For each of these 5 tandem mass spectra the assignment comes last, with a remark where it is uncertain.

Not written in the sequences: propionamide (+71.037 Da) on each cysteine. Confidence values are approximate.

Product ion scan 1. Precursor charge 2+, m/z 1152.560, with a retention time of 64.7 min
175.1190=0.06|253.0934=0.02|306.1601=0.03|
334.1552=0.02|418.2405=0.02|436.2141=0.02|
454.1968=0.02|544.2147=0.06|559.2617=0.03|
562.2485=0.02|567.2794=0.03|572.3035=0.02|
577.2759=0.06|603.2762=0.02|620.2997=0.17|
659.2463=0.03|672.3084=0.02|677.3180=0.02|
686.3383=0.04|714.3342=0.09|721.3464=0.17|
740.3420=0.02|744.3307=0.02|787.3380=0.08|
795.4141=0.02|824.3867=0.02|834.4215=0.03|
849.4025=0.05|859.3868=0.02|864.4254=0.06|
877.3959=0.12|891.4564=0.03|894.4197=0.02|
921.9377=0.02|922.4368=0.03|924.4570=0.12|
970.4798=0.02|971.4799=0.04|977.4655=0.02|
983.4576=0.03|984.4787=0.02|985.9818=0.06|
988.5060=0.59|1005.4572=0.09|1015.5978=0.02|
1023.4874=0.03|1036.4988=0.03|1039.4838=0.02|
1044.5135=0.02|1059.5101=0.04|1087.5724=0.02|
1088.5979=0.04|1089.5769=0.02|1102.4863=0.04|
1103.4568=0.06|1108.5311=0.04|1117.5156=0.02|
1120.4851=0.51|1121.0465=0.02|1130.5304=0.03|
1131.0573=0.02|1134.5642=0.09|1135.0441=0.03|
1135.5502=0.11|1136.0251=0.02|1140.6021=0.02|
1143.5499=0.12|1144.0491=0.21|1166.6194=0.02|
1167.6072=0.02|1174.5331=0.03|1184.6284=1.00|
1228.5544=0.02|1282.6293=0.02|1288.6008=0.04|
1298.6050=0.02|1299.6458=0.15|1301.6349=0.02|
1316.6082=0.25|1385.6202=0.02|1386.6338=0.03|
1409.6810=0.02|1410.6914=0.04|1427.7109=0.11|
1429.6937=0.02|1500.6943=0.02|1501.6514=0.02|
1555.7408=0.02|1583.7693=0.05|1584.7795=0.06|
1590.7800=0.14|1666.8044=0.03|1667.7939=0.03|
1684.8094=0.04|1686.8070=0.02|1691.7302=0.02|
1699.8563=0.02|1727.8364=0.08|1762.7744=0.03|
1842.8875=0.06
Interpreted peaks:
y1	175.1190
y4	436.2141
y6	620.2997
y7	721.3464
y9	891.4564
y10	988.5060
y11	1087.5724
y12	1184.6284
y13	1299.6458
y14	1427.7109
y15	1590.7800
y16	1727.8364
y16²⁺	864.4254
y17²⁺	921.9377
y18²⁺	985.9818
y19²⁺	1059.5101
b2	334.1552
b4	577.2759
b5	714.3342
b6	877.3959
b7	1005.4572
b8	1120.4851
b10	1316.6082
b13	1583.7693
b14	1684.8094
y6-NH3	603.2762
y10-NH3	971.4799
y12-H2O	1166.6194
y12-NH3	1167.6072
y13-NH3	1282.6293
y14-NH3	1410.6914
y18-NH3²⁺	977.4655
b4-H2O	559.2617
b6-H2O	859.3868
b8-NH3	1103.4568
b10-H2O	1298.6050
b14-H2O	1666.8044
b14-NH3	1667.7939
a2	306.1601
a5	686.3383
a6	849.4025
prec-H2O²⁺	1143.5499
prec-NH3²⁺	1144.0491
DH internal	253.0934
DHYQ internal	544.2147
y17²⁺ 13C	922.4368
b13 13C	1584.7795
Sequence: WFKDHYQDPVPGITPSSSSR (confidence 0.99)
Measured neutral mass: 2303.105 Da; Order not fixed by the main ion series: G12-I13, P15-S16

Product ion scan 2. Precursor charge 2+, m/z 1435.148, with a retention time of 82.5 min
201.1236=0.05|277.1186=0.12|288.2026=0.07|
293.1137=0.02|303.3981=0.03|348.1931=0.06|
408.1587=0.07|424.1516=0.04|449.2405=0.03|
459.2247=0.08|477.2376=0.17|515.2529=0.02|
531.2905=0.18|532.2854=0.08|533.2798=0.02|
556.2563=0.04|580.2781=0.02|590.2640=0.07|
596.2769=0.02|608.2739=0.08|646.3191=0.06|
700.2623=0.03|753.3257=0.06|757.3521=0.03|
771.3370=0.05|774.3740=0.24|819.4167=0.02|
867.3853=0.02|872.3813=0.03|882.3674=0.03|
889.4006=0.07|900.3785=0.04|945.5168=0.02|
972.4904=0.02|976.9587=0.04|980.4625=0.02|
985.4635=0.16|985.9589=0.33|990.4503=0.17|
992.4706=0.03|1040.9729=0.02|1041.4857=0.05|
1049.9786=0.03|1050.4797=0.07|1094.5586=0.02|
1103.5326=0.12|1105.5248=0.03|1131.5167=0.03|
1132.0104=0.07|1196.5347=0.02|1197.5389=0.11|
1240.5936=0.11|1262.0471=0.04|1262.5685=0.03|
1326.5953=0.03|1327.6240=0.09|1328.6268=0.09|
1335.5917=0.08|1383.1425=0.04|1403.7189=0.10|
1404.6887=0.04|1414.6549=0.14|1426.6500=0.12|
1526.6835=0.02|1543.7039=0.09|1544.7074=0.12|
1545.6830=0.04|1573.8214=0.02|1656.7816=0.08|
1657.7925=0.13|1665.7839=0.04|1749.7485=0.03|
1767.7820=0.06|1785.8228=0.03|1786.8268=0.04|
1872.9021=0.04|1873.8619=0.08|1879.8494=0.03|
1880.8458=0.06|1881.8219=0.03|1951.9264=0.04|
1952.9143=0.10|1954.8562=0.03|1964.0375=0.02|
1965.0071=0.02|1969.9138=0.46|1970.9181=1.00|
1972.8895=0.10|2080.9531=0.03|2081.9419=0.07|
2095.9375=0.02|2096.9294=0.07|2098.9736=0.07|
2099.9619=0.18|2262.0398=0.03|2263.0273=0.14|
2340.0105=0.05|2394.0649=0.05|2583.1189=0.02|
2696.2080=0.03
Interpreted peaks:
y2	288.2026
y4	531.2905
y5	646.3191
y6	774.3740
y7	889.4006
y8	990.4503
y9	1103.5326
y10	1240.5936
y11	1327.6240
y12	1414.6549
y13	1543.7039
y14	1656.7816
y15	1785.8228
y17	1969.9138
y17²⁺	985.4635
y18	2098.9736
y18²⁺	1049.9786
y19	2262.0398
y19²⁺	1131.5167
b2	201.1236
b3	348.1931
b4	477.2376
b5	608.2739
b6	771.3370
b7	900.3785
b11	1326.5953
b16	1879.8494
b18	2095.9375
y6-NH3	757.3521
y7-NH3	872.3813
y13-NH3	1526.6835
y17-H2O	1951.9264
y17-NH3	1952.9143
y17-NH3²⁺	976.9587
y18-H2O	2080.9531
y18-NH3	2081.9419
y18-H2O²⁺	1040.9729
b4-H2O	459.2247
b5-H2O	590.2640
b6-H2O	753.3257
b7-H2O	882.3674
a4	449.2405
a5	580.2781
prec-NH3²⁺	1426.6500
FE internal	277.1186
YE internal	293.1137
FEM internal	408.1587
EMY internal	424.1516
y17²⁺ 13C	985.9589
y19²⁺ 13C	1132.0104
y11 13C	1328.6268
y13 13C	1544.7074
y14 13C	1657.7925
y15 13C	1786.8268
b16 13C	1880.8458
y17 13C	1970.9181
Sequence: SIFEMYEPSELESSHLTDQDNEIR (confidence 0.99)
Measured neutral mass: 2868.281 Da; Order not fixed by the main ion series: S1-I2, P8-S9, N21-E22, I23-R24

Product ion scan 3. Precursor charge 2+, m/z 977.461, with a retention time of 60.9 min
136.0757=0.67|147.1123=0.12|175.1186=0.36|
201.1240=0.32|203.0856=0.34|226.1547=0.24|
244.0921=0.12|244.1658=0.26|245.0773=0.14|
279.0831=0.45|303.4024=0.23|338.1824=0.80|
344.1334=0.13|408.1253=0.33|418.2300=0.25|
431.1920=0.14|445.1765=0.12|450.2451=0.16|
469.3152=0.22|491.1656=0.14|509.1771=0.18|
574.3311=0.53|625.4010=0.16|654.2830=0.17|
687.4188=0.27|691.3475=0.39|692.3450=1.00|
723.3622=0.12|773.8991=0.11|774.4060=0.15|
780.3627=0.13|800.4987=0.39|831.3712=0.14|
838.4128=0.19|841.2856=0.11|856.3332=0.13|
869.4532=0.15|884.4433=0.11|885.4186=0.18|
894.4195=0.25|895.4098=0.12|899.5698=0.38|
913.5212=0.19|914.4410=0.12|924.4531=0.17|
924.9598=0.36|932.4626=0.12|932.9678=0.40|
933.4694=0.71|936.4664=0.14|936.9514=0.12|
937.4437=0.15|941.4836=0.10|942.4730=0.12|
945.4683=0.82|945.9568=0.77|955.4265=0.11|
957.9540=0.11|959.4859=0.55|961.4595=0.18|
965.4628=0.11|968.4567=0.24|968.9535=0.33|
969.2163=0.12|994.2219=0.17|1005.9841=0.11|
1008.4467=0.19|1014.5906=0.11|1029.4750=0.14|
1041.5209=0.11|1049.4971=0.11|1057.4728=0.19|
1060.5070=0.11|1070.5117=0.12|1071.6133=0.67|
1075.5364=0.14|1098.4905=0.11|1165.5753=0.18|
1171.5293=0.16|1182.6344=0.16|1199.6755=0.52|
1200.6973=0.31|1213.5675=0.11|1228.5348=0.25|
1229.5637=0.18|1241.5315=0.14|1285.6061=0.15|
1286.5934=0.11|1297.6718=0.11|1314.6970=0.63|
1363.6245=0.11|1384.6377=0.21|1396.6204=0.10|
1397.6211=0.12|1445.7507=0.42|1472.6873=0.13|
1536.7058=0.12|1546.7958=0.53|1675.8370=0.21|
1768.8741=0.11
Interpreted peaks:
y1	147.1123
y4	418.2300
y5	574.3311
y6	687.4188
y7	800.4987
y8	899.5698
y9	1014.5906
y10	1071.6133
y11	1199.6755
y12	1314.6970
y13	1445.7507
y13²⁺	723.3622
y14	1546.7958
y14²⁺	773.8991
y15	1675.8370
y15²⁺	838.4128
b2	279.0831
b3	408.1253
b4	509.1771
b13	1536.7058
y11-NH3	1182.6344
y12-NH3	1297.6718
b4-CH4SO	445.1765
b4-H2O	491.1656
b13-CH4SO	1472.6873
b16-H2O²⁺	895.4098
prec-H2O²⁺	968.4567
prec-NH3²⁺	968.9535
y14²⁺ 13C	774.4060
Sequence: MM[+15.9949]ETMDQGDVIIRPSSK (confidence 0.70); or M[+15.9949]METMDQGDVIIRPSSK (confidence 0.30)
Measured neutral mass: 1952.907 Da

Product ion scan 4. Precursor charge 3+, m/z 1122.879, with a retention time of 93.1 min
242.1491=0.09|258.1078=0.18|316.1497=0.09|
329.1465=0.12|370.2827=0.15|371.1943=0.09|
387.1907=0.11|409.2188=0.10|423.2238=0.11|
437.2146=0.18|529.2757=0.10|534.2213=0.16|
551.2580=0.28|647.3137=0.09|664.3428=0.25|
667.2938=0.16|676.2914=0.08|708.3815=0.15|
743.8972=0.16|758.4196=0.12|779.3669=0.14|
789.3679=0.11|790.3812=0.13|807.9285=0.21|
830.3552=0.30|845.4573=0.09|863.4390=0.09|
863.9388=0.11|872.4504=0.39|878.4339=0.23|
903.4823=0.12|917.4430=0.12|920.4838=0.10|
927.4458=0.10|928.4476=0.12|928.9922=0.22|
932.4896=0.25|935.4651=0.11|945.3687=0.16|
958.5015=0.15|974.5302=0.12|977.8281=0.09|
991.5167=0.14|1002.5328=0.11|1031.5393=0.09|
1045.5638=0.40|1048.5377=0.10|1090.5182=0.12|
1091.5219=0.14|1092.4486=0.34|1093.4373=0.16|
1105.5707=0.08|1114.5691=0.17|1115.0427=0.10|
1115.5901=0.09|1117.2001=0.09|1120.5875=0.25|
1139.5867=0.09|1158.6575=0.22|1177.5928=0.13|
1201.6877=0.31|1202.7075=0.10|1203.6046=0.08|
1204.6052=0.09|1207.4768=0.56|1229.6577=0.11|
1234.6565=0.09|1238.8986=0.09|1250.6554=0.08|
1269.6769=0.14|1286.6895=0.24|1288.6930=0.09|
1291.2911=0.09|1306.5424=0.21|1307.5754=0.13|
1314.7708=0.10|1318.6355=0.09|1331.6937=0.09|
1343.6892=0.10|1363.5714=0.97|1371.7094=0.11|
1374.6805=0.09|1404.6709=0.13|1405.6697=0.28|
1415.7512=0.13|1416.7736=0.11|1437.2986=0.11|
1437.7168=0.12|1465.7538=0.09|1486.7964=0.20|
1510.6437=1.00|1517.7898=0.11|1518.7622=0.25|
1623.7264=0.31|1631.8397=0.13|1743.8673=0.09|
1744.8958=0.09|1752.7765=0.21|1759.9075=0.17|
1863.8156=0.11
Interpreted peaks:
y3	423.2238
y5	667.2938
y6	830.3552
y7	945.3687
y8	1092.4486
y9	1207.4768
y10	1306.5424
y11	1363.5714
y12	1510.6437
y13	1623.7264
y14	1752.7765
b3	370.2827
b8	903.4823
b9	974.5302
b10	1045.5638
b11	1158.6575
b12	1286.6895
b13	1415.7512
b13²⁺	708.3815
b14	1486.7964
b14²⁺	743.8972
b15²⁺	807.9285
b16	1743.8673
b16²⁺	872.4504
b17²⁺	928.9922
b18²⁺	1002.5328
y15-NH3	1863.8156
b12-NH3	1269.6769
b16-H2O²⁺	863.4390
b16-NH3²⁺	863.9388
b17-NH3²⁺	920.4838
prec-NH3³⁺	1117.2001
LQ internal	242.1491
QE internal	258.1078
QEA internal	329.1465
LQE internal	371.1943
PGYTD internal	534.2213
Sequence: KKLPGYTDAALQEAQEIFGVDFDYDEFEK (confidence 0.99)
Measured neutral mass: 3365.615 Da; Order not fixed by the main ion series: K1-L3, P4-D8, D25-E26, F27-K29

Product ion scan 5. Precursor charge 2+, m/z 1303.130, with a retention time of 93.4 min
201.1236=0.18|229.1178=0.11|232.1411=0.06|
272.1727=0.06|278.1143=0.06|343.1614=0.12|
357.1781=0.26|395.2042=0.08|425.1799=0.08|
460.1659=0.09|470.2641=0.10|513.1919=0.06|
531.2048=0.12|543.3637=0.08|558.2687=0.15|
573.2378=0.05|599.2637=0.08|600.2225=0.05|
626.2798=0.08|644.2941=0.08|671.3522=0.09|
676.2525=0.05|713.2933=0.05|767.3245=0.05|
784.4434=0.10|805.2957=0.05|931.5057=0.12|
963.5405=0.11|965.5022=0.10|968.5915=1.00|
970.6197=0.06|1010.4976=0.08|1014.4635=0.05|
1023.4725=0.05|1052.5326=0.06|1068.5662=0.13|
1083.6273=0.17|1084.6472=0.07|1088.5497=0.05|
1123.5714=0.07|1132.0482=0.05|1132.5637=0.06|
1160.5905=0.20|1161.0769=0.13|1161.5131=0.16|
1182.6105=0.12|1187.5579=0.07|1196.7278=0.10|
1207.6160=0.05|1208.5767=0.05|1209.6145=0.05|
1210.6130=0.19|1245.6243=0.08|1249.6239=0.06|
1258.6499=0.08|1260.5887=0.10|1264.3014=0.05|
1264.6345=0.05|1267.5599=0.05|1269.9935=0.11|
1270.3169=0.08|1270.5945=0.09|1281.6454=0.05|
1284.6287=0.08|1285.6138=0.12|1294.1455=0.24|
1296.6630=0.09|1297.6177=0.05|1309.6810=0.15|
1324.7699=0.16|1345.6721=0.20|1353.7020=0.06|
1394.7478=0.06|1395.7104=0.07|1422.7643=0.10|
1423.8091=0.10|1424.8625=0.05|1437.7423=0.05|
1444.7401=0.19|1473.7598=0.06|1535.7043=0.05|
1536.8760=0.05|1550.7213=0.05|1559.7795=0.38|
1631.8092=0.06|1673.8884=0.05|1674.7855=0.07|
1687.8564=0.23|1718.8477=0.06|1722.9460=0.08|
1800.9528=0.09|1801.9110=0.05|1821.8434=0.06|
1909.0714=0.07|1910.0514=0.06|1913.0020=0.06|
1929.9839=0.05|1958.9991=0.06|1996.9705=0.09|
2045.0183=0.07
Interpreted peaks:
y2	232.1411
y3	395.2042
y4	558.2687
y5	671.3522
y6	784.4434
y7	931.5057
y8	1068.5662
y9	1182.6105
y10	1345.6721
y11	1444.7401
y12	1559.7795
y13	1687.8564
y14	1800.9528
y15	1929.9839
y15²⁺	965.5022
y16	2045.0183
y18²⁺	1132.0482
y20²⁺	1245.6243
b3	343.1614
b7	805.2957
b10	1161.5131
b11	1260.5887
b19²⁺	1187.5579
Sequence: DVQSMDELKDVYNHFLLYYGR (confidence 0.99)
Measured neutral mass: 2604.245 Da; Order not fixed by the main ion series: V2-Q3, S4-M5, G20-R21

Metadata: The specimen is from Homo sapiens. The digestion used trypsin. Data were collected with HCD fragmentation on Q Exactive HF.